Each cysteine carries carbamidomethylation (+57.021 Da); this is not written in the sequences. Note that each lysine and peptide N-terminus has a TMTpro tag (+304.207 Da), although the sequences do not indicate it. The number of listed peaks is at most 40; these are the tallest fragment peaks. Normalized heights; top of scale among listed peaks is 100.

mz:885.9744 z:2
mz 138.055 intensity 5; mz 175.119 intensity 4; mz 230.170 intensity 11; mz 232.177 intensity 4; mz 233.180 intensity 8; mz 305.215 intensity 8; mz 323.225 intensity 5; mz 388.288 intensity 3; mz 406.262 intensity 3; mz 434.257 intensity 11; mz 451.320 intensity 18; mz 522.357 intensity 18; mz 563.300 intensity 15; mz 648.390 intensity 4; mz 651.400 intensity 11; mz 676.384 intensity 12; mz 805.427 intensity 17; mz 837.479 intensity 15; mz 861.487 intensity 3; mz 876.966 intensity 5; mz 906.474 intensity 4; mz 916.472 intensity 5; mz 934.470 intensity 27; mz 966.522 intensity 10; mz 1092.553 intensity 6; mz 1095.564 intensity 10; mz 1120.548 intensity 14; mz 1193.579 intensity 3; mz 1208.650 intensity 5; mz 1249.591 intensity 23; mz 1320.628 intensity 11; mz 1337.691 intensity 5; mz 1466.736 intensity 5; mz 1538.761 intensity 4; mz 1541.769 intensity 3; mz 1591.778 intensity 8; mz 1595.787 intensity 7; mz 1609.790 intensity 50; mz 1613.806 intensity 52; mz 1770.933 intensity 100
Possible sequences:
- EEIEEWEAK | 0.99
Mods: only the fixed ones | Calculated monoisotopic mass: 1769.9333 Da | Mass error: +0.5 ppm | Source protein: Sorting nexin-2 (Snx2, F7ENB2) | Protein positions: 452-460 | Taxon: Rattus norvegicus | Measured neutral mass: 1769.934 Da | Residues whose order the peaks leave open: none
Fragment annotation: y1+ = 451.32; y2+ = 522.36; y3+ = 651.40; y4+ = 837.48; y5+ = 966.52; y6+ = 1095.56; y7+ = 1208.65; y8+ = 1337.69; b1+ = 434.26; b2+ = 563.30; b3+ = 676.38; b4+ = 805.43; b5+ = 934.47; b6+ = 1120.55; b7+ = 1249.59; b8+ = 1320.63; a1+ = 406.26; a3+ = 648.39; a5+ = 906.47; a6+ = 1092.55; p-H2O++ = 876.97; p+ = 1770.93; tag ion = 305.22

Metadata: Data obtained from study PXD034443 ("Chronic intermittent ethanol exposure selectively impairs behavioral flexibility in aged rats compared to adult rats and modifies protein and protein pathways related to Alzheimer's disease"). The sample under study is from Rattus norvegicus. Experimental condition: material: hippocampus; time: aged (70 weeks old at start); tmt mix: ethanol gavage and water gavage rats; fraction: 9. The enzyme used for digestion was trypsin. Instrument of acquisition: Q Exactive HF.